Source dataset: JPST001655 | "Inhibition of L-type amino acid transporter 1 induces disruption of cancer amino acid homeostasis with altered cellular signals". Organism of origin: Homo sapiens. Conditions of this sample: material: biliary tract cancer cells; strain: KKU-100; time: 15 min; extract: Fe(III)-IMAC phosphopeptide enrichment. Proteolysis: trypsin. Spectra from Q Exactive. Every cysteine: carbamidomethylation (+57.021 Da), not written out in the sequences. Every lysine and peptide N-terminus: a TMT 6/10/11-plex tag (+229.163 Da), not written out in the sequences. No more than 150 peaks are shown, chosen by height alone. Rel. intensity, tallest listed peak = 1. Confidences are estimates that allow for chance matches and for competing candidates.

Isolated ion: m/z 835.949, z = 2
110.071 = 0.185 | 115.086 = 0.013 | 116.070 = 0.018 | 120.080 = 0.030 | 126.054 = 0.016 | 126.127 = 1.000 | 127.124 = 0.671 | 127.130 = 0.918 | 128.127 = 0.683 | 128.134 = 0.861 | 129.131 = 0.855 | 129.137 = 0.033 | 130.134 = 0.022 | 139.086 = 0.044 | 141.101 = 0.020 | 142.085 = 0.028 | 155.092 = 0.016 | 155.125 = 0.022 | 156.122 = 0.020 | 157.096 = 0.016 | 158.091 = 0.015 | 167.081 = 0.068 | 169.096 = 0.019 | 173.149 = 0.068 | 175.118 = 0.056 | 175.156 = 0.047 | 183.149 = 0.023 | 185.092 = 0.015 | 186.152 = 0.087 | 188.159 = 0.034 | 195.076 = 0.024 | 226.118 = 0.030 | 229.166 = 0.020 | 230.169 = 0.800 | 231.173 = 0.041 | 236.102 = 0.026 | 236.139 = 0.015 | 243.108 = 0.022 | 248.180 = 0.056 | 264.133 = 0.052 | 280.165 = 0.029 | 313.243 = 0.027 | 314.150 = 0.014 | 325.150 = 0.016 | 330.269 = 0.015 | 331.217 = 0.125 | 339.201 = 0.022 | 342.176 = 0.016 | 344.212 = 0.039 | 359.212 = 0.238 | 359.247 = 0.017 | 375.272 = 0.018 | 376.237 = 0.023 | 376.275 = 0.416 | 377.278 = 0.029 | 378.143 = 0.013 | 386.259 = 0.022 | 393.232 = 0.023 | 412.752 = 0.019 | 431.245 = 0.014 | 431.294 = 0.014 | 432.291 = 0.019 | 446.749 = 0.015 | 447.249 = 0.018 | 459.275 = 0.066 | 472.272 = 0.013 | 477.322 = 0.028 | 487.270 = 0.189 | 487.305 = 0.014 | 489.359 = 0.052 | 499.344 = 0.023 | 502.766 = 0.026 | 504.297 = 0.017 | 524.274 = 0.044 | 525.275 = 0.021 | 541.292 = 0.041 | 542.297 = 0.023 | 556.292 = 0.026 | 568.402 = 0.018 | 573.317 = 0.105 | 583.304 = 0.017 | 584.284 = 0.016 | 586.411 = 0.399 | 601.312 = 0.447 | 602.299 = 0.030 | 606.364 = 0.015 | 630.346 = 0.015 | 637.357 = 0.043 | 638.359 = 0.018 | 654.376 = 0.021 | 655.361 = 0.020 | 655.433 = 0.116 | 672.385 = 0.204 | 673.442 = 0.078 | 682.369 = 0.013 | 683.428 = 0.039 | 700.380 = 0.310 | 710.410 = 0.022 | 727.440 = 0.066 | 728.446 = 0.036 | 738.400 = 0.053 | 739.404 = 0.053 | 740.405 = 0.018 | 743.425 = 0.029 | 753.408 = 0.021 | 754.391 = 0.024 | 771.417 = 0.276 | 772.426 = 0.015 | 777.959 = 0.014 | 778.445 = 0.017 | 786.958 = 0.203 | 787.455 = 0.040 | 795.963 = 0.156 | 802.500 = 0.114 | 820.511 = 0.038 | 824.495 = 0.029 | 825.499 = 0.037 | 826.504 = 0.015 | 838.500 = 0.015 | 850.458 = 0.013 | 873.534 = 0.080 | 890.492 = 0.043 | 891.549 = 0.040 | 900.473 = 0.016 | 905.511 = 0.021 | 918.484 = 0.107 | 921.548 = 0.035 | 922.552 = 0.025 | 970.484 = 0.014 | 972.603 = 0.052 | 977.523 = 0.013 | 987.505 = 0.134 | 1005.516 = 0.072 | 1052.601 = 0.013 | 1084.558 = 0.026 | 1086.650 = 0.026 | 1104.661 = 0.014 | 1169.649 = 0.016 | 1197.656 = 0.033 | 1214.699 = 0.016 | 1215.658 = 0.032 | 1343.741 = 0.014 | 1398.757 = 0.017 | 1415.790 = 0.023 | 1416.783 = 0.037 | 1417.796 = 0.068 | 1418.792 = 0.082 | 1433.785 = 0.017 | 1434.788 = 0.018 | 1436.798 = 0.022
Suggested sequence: EQNVAFS(+79.97)PLK
Certainty: 0.99
Modifications: phosphorylation on S7
Chemical formula: C67[13C]8H122N15[15N]2O23P
Monoisotopic mass: 1669.8846 Da
Share of listed intensity explained: 76%
Bond coverage: 9 of 9
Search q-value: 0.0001
Taxon: Homo sapiens
Measured neutral mass: 1669.883 Da
Order not fixed by the main ion series: none
Fragment matches: 376.275 y1, 489.359 y2, 586.411 y3, 753.408 y4, 900.473 y5, 359.212 b1, 487.270 b2, 601.312 b3, 700.380 b4, 771.417 b5, 918.484 b6, 359.247 y1-NH3, 568.402 y3-H2O, 655.433 y4-H3PO4, 802.500 y5-H3PO4, 873.534 y6-H3PO4, 972.603 y7-H3PO4, 1086.650 y8-H3PO4, 1214.699 y9-H3PO4, 583.304 b3-H2O, 584.284 b3-NH3, 682.369 b4-H2O, 754.391 b5-NH3, 987.505 b7-H3PO4, 1084.558 b8-H3PO4, 331.217 a1, 459.275 a2, 573.317 a3, 672.385 a4, 743.425 a5, 890.492 a6, 786.958 prec-H3PO4++, 243.108 int QN, 342.176 int QNV, 378.143 int S(+79.97)PL, 120.080 imm. F, 230.169 whole tag, 126.127 reporter, 127.124 reporter, 127.130 reporter, 128.127 reporter, 128.134 reporter, 129.131 reporter, 129.137 reporter, 130.134 reporter, 231.173 whole tag isotope, 377.278 y1 isotope, 772.426 b5 isotope, 787.455 prec-H3PO4++ isotope